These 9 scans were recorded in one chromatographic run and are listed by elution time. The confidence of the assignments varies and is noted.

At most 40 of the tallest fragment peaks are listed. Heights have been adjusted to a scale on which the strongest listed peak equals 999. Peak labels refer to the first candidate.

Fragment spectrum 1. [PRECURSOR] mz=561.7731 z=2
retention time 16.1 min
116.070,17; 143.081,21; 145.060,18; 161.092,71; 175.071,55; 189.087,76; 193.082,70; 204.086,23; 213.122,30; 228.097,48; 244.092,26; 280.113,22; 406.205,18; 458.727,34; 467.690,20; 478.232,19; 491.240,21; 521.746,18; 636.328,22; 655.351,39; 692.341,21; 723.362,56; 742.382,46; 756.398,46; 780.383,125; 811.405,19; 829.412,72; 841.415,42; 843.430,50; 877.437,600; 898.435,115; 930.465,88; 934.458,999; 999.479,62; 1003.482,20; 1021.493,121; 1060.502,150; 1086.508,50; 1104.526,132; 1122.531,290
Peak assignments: 145.060: internal SG | 161.092: a2 | 175.071: y2-H2O | 189.087: b2 | 193.082: y2 | 228.097: b3-H2O | 280.113: y3 | 458.727: y10-H2O++ | 636.328: y6 | 723.362: y7 | 756.398: b8 | 780.383: y8 | 843.430: b9 | 877.437: y9 | 930.465: b10 | 934.458: y10 | 999.479: b11-H2O | 1003.482: y11-H2O | 1021.493: y11 | 1122.531: precursor
Proposed sequence: TSGPGSRISSSS
Probability correct: 99%
PTMs: none
Chemical formula: C43H75N15O20
Share of listed intensity explained: 76%
Bond coverage: 9 of 11

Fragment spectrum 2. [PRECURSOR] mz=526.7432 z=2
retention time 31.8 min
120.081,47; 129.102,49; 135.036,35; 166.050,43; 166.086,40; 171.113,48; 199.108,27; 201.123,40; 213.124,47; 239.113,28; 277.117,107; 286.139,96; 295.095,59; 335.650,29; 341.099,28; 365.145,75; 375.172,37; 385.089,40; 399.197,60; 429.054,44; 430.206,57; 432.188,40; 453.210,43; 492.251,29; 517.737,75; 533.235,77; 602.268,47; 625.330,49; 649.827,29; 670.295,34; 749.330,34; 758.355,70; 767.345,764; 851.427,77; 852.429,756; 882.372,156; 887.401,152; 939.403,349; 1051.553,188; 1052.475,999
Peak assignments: 120.081: immonium F | 166.086: y1 | 171.113: b2 | 239.113: internal HT | 277.117: y2-H2O | 286.139: b3 | 335.650: y5++ | 375.172: y6-H2O++ | 432.188: y3 | 517.737: precursor-H2O++ | 533.235: y4 | 602.268: internal PHTHE | 670.295: y5 | 749.330: y6-H2O | 758.355: b7 | 767.345: y6 | 882.372: y7 | 887.401: b8 | 939.403: y8 | 1052.475: precursor
Proposed sequence: IGDPHTHEF
Probability correct: 99%
PTMs: none
Chemical formula: C47H65N13O15
Share of listed intensity explained: 65%
Bond coverage: 8 of 8

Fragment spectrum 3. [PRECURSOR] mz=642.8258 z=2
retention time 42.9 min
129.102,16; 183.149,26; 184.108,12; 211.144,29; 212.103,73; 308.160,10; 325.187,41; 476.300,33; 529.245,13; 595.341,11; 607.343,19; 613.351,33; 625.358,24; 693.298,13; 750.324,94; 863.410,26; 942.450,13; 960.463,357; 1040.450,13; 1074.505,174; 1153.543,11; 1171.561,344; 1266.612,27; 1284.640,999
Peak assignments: 129.102: y1-H2O | 183.149: a2 | 184.108: internal PN-CO | 211.144: b2 | 212.103: internal PN | 308.160: b3-NH3 | 325.187: b3 | 529.245: y10-NH3++ | 693.298: y6 | 750.324: y7 | 863.410: y8 | 942.450: y9-H2O | 960.463: y9 | 1074.505: y10 | 1153.543: y11-H2O | 1171.561: y11 | 1284.640: precursor
Proposed sequence: IPNPIGSENSEK
Probability correct: 99%
PTMs: none
Chemical formula: C54H89N15O21
Share of listed intensity explained: 93%
Bond coverage: 6 of 11

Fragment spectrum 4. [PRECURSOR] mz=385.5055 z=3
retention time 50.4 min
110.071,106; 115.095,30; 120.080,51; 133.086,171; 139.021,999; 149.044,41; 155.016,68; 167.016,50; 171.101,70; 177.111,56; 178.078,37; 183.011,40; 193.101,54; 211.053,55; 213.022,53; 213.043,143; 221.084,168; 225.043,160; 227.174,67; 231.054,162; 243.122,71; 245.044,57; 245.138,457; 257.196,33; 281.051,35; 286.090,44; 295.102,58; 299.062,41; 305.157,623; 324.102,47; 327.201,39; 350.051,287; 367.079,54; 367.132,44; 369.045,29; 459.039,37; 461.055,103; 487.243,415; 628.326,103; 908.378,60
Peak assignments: 110.071: immonium H | 120.080: immonium F
Proposed sequence: HDFDHFHSL
Probability correct: 60%

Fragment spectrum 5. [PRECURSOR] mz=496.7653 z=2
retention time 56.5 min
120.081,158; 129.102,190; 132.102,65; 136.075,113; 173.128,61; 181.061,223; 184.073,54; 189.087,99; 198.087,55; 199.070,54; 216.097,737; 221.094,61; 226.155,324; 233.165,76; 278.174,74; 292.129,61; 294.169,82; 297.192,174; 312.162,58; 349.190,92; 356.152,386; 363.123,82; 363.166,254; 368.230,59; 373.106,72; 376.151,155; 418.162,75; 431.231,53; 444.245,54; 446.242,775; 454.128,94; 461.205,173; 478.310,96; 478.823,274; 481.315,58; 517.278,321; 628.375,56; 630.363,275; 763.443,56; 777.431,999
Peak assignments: 120.081: immonium F | 198.087: b2-H2O | 199.070: b2-NH3 | 216.097: b2 | 221.094: y2 | 226.155: internal PK | 297.192: internal APK | 349.190: y3 | 363.166: b3 | 368.230: internal APKA | 446.242: y4 | 517.278: y5 | 630.363: y6 | 777.431: y7
Proposed sequence: SQFLAPKAM
Probability correct: 99%
PTMs: none
Chemical formula: C45H73N11O12S
Share of listed intensity explained: 60%
Bond coverage: 6 of 8

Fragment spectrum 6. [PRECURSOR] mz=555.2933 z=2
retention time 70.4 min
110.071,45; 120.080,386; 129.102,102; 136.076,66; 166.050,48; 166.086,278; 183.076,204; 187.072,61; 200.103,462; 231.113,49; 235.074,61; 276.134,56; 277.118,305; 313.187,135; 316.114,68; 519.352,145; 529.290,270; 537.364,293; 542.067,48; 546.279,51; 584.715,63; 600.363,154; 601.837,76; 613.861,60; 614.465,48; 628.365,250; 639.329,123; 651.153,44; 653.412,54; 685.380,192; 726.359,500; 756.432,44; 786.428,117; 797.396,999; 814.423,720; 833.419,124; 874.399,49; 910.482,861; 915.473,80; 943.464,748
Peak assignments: 136.076: immonium Y | 183.076: b2-NH3 | 200.103: b2 | 313.187: b3 | 639.329: y5 | 726.359: y6 | 797.396: y7 | 910.482: y8
Proposed sequence: AQIASGMRYL
Probability correct: 90%
PTMs: none
Chemical formula: C48H80N14O14S
Share of listed intensity explained: 40%
Bond coverage: 4 of 9
Apparently also in the isolation window: RLMQVGEEF, charge 2, m/z 554.78; its peaks: 166.086: y1 | 529.290: b4 | 685.380: b6 | 814.423: b7 | 943.464: b8

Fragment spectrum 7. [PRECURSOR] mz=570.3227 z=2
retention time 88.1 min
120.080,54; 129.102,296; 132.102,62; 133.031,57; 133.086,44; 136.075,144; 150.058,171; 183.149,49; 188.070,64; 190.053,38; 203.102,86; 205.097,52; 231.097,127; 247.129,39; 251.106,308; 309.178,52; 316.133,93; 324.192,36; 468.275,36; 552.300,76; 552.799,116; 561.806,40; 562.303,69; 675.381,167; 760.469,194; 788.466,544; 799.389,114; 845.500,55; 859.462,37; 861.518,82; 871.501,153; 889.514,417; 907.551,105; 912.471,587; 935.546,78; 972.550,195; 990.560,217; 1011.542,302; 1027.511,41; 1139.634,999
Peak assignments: 120.080: immonium F | 205.097: y1 | 468.275: b8++ | 561.806: precursor-NH3++ | 788.466: b7 | 799.389: y6 | 907.551: a8 | 912.471: y7 | 935.546: b8 | 1011.542: y8 | 1139.634: precursor
Proposed sequence: KVLGRSFFW
Probability correct: 99%
PTMs: none
Chemical formula: C57H82N14O11
Share of listed intensity explained: 46%
Bond coverage: 5 of 8

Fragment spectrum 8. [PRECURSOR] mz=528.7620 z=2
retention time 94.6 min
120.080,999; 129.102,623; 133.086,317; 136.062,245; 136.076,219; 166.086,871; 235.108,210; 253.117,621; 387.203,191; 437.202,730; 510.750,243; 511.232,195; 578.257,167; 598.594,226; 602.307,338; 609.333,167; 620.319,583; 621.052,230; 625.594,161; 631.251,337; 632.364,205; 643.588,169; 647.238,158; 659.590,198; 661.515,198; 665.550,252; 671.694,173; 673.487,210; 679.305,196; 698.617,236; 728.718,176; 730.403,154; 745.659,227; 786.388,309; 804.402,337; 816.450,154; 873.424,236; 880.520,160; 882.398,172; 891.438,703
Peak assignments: 120.080: immonium F | 166.086: y1 | 235.108: y2-H2O | 253.117: y2 | 437.202: y4 | 602.307: b5-H2O | 620.319: b5 | 786.388: b7-H2O | 804.402: b7 | 873.424: b8-H2O | 891.438: b8
Proposed sequence: KAFSWPSSF
Probability correct: 90%
PTMs: none
Chemical formula: C52H69N11O13
Share of listed intensity explained: 48%
Bond coverage: 3 of 8

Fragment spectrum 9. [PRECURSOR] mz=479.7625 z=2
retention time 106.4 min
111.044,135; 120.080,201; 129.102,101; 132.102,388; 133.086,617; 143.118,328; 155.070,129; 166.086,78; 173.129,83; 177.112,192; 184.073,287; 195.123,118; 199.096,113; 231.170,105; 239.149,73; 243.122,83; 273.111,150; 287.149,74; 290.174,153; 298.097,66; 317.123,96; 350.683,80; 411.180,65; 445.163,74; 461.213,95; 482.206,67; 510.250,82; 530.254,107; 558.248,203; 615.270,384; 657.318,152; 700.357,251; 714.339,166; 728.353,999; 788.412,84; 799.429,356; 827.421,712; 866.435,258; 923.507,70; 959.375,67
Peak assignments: 120.080: immonium F | 132.102: y1 | 143.118: a2 | 231.170: y2 | 298.097: internal GHC | 411.180: internal GHCI | 445.163: internal FGHC | 615.270: b6 | 700.357: a7 | 728.353: b7 | 788.412: y7 | 799.429: a8 | 827.421: b8
Proposed sequence: GLFGHCIVL
Probability correct: 95%
PTMs: none
Chemical formula: C45H71N11O10S
Share of listed intensity explained: 51%
Bond coverage: 4 of 8

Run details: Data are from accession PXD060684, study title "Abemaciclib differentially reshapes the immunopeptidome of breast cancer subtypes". The material is from Homo sapiens. Sample details: strain: CAMA-1; material: cell line; health: breast adenocarcinoma (HR+); treatment: abemaciclib. Enzyme field: none; sample not digested. Tandem mass spectra were obtained on LTQ FT.